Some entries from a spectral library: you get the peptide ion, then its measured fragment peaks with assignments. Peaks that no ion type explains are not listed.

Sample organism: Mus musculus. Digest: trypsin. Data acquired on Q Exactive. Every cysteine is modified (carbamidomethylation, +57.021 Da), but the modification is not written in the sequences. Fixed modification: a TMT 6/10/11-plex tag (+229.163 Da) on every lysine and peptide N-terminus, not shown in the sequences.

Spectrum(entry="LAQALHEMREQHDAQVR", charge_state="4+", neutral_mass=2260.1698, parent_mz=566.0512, mz=np.array([102.056, 110.072, 175.119, 230.170, 414.294, 473.278, 542.348, 588.317, 613.387, 635.310, 635.810, 699.833, 726.468, 768.357]), ab=np.array([62, 999, 326, 462, 184, 183, 216, 80, 294, 87, 110, 115, 189, 272]), label=["imm(E)", "imm(H)", "y1", "intact tag", "b2", "y4", "b3", "y5", "b4", "y10 2+", "y10 2+ iso1", "y11 2+", "b5", "y12 2+"])
Posterior probability: 99%